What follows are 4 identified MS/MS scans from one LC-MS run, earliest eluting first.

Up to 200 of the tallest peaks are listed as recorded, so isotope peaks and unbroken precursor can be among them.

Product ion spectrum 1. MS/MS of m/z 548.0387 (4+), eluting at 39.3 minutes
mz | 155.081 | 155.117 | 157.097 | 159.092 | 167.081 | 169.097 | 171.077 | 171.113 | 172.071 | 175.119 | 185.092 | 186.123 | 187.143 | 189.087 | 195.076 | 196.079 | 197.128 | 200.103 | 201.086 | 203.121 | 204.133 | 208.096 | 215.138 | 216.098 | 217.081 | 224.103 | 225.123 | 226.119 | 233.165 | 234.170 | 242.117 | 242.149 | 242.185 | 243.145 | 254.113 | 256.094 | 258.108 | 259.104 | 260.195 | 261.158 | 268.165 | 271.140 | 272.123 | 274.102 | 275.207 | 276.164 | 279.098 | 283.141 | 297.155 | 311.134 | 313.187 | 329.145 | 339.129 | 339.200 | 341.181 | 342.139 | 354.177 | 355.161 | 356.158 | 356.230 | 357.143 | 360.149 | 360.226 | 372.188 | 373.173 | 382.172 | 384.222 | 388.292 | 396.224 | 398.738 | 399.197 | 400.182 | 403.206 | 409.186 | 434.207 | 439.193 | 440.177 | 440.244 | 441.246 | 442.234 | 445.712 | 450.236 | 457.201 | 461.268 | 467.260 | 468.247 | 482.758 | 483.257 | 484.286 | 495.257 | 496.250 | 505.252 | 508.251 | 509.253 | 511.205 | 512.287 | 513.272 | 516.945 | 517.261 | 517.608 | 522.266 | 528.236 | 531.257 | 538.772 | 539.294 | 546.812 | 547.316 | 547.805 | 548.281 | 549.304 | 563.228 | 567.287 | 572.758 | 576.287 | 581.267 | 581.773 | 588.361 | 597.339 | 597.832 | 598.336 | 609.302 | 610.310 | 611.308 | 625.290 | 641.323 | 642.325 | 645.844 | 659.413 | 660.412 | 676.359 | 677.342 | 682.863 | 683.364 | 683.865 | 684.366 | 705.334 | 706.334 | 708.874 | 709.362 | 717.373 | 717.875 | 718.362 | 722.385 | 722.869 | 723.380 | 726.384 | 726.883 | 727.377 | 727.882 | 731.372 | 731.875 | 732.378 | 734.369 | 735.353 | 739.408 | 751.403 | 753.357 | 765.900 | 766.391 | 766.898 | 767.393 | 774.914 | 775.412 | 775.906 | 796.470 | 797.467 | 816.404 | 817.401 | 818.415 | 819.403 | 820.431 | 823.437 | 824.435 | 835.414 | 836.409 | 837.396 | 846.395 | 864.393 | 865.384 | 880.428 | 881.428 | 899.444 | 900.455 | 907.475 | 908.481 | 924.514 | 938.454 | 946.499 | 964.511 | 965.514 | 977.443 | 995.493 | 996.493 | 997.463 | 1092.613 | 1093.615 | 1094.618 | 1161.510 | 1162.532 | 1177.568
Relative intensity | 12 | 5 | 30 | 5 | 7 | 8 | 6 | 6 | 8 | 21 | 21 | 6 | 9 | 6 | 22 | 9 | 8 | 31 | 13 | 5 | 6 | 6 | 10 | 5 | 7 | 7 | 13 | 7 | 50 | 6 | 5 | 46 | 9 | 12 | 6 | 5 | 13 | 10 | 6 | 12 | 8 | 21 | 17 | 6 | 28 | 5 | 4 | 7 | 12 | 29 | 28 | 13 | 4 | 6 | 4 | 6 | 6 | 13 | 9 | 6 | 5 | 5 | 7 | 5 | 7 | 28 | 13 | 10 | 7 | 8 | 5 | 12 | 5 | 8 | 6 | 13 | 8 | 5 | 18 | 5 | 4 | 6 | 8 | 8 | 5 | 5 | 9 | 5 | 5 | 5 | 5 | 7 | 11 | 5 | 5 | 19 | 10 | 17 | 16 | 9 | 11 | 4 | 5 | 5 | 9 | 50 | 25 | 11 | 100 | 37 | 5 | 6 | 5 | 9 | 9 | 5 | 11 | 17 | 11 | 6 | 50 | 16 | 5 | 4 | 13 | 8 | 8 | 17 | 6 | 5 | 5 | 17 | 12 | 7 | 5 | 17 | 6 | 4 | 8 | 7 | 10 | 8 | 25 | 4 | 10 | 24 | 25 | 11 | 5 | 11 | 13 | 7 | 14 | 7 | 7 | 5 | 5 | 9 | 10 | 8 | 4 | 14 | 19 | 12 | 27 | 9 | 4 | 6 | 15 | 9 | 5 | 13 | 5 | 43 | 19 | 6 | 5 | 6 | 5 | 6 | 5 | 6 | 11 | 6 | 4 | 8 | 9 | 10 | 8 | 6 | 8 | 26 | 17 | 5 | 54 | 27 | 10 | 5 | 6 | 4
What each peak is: 275.207 y2, 388.292 y3, 588.361 y5, 659.413 y6, 796.470 y7, 398.738 y7²⁺, 924.514 y8, 1092.613 y10, 597.339 y11²⁺, 682.863 y13²⁺, 726.384 y14²⁺, 774.914 y15²⁺, 516.945 y15³⁺, 242.149 b2, 313.187 b3, 384.222 b4, 441.246 b5, 512.287 b6, 641.323 b7, 645.844 y12-NH3²⁺, 717.373 y14-H2O²⁺, 717.875 y14-NH3²⁺, 765.900 y15-H2O²⁺, 766.391 y15-NH3²⁺, 225.123 b2-NH3, 495.257 b6-NH3, 1177.568 b13-NH3, 356.230 a4, 484.286 a6, 200.103 internal AAG, 254.113 internal AAE-H2O, 258.108 internal GAE, 259.104 internal SGN, 271.140 internal QAA, 272.123 internal AAE, 297.155 internal PAQ, 329.145 internal AGAE, 355.161 internal GAEP, 356.158 internal PSGN, 360.149 internal SGNT, 409.186 internal HAAE, 457.201 internal PSGNT, 505.252 internal PAQHA, 576.287 internal PAQHAA, 642.325 b7 iso1, 660.412 y6 iso1, 683.364 y13²⁺ iso1, 683.865 y13²⁺ iso2, 684.366 y13²⁺ iso3, 726.883 y14²⁺ iso1, 766.898 y15-NH3²⁺ iso1, 775.412 y15²⁺ iso1, 797.467 y7 iso1, 1093.615 y10 iso1, 1094.618 y10 iso2
Interpretation: LQAAGAEPSGNTPAQHAAEIKK, very high
Modified residues: none | Bonds covered: 16 of 21 | Protein's organism: Cupriavidus metallidurans

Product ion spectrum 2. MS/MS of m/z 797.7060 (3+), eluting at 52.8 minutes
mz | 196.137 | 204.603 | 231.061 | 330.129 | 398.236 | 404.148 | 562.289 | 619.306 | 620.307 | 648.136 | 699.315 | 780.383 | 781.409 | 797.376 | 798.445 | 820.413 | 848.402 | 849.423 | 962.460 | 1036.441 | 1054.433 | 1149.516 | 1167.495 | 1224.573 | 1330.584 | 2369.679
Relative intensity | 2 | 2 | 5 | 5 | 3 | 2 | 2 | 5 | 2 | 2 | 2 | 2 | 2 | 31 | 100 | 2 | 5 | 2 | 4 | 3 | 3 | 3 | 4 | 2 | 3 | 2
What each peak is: 562.289 y6, 619.306 y7, 848.402 y9, 962.460 y10, 1224.573 y12, 231.061 b2, 330.129 b3, 1054.433 b10, 1330.584 b12, 1036.441 b10-H2O, 1149.516 b11-H2O, 620.307 y7 iso1
Interpretation: DDVVADNHSTIYVNTQGAEGSAK, high
Modified residues: none | Bonds covered: 9 of 22 | Protein's organism: Cupriavidus metallidurans

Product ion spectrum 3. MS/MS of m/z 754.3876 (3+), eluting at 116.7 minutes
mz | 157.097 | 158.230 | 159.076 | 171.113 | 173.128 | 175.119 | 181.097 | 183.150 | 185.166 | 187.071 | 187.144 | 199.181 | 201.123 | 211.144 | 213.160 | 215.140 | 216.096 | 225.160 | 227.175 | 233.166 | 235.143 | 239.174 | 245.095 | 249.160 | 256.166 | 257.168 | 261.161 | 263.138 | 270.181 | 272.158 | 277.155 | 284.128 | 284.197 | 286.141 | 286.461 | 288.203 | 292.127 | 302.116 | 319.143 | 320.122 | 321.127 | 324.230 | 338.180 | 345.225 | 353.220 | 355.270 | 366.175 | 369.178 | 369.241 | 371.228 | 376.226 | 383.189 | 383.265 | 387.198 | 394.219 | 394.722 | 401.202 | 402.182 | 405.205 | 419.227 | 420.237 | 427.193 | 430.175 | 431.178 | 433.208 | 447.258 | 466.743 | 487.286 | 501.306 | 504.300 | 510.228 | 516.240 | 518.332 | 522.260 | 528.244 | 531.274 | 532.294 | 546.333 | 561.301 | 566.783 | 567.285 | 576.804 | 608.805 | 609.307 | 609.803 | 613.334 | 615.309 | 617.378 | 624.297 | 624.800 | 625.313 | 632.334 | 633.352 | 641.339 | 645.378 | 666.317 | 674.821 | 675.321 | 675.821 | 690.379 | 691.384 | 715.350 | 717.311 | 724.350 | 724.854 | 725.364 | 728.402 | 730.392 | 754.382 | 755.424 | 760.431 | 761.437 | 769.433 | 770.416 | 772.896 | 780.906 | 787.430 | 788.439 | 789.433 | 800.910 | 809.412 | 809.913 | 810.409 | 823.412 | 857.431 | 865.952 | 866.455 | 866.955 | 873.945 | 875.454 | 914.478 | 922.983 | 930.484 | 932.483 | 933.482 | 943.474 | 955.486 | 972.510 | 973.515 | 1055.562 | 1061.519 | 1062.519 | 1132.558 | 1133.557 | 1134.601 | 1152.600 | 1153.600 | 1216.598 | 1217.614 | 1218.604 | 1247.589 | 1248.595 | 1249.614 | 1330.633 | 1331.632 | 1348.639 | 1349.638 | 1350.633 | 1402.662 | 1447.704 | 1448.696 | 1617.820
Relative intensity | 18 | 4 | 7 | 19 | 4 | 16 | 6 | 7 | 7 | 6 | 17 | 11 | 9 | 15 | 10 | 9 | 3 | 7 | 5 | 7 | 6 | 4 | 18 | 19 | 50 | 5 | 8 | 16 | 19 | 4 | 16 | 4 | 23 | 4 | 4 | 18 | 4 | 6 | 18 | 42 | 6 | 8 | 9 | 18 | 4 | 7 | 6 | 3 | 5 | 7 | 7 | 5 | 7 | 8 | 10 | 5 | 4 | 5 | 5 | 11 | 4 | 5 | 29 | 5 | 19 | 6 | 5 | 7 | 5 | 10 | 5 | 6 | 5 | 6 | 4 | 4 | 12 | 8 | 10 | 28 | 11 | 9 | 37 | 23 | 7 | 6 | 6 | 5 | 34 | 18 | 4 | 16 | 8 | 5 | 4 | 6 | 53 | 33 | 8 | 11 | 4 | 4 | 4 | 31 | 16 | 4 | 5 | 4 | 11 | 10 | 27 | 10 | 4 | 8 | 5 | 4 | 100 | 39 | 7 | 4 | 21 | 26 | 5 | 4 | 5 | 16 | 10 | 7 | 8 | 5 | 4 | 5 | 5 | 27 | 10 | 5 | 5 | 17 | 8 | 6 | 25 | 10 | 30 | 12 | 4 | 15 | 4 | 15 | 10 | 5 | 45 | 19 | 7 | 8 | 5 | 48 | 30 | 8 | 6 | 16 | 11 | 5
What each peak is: 633.352 y6, 690.379 y7, 787.430 y8, 394.219 y8²⁺, 972.510 y10, 1216.598 y12, 608.805 y12²⁺, 1402.662 y14, 320.122 b3, 433.208 b4, 955.486 y10-NH3, 1152.600 y12-CH4SO, 576.804 y12-CH4SO²⁺, 302.116 b3-H2O, 728.402 b7-H2O, 292.127 a3, 754.382 prec³⁺, 321.127 b3 iso1, 394.722 y8²⁺ iso1, 609.307 y12²⁺ iso1, 609.803 y12²⁺ iso2, 691.384 y7 iso1, 788.439 y8 iso1, 973.515 y10 iso1, 1153.600 y12-CH4SO iso1
Interpretation: GDFIVLTIGEPM(ox)GQPGGTNTLK, high
Modified residues: oxidation on M12 | Bonds covered: 8 of 21 | Protein's organism: Cupriavidus metallidurans

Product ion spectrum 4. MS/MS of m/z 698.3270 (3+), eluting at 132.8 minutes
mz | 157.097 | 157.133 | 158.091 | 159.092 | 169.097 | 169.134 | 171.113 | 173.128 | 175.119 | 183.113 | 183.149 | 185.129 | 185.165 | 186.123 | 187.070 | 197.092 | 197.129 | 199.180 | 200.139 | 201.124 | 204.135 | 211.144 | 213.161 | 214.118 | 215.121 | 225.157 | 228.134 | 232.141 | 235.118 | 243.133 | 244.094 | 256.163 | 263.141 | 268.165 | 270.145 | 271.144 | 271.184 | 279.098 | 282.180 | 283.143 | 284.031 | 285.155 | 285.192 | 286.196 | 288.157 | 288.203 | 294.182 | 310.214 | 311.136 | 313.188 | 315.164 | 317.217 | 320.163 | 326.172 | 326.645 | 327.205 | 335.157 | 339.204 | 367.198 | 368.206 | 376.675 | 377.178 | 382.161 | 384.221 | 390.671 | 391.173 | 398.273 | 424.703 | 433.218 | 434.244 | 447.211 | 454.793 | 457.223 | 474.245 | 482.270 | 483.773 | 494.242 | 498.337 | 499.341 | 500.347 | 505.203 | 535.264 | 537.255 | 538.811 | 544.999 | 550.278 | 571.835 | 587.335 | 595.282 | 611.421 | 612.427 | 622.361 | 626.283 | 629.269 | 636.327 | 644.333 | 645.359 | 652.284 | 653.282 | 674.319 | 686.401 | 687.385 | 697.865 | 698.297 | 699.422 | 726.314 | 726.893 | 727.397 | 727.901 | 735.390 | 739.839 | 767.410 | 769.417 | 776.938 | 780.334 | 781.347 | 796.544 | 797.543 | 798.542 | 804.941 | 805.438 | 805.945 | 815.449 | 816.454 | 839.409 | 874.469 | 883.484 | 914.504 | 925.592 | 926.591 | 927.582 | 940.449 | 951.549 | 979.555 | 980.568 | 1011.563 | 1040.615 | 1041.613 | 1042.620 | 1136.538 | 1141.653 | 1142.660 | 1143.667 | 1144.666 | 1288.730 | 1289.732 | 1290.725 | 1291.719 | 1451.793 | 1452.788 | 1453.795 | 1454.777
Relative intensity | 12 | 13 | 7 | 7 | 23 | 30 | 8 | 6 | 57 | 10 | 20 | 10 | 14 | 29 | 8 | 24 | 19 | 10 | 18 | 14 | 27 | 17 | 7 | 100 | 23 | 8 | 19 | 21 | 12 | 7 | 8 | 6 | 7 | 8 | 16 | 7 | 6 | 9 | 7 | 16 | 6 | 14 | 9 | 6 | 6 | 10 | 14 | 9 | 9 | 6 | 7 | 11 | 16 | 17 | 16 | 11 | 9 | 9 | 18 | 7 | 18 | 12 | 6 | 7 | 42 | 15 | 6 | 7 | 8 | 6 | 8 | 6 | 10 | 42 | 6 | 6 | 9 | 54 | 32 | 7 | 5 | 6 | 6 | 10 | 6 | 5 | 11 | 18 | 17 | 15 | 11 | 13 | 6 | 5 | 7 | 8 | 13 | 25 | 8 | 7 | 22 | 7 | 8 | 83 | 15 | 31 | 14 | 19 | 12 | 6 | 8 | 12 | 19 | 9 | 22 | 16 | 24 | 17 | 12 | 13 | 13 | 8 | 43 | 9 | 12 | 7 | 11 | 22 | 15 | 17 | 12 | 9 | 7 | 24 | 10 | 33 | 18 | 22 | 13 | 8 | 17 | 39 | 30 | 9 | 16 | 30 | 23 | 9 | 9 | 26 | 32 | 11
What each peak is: 175.119 y1, 232.141 y2, 494.242 y4, 595.282 y5, 726.314 y6, 839.409 y7, 940.449 y8, 288.157 b3, 158.091 y1-NH3, 270.145 b3-H2O
Interpretation: SSLIC(cam)GSVAYDTIMTFDGR, high
Modified residues: carbamidomethylation on C5 | Bonds covered: 8 of 18 | Protein's organism: Cupriavidus metallidurans
Further peaks fit a co-eluting peptide: VNLGVGVYFTDEGKIPLLR [z=3] - 214.118 b2, 288.203 y2, 327.205 b3, 384.221 b4, 498.337 y4, 611.421 y5, 796.544 y7, 1040.615 y9, 1141.653 y10, 1288.730 y11, 1451.793 y12

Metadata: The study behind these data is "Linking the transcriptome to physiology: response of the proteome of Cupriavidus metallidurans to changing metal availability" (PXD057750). Origin (species): Cupriavidus metallidurans CH34. The sample: medium: Tris-buffered mineral salt medium with sodium gluconate. The enzyme used for digestion was trypsin. For these measurements the instrument was Orbitrap Exploris 480 and fragmentation was done by HCD.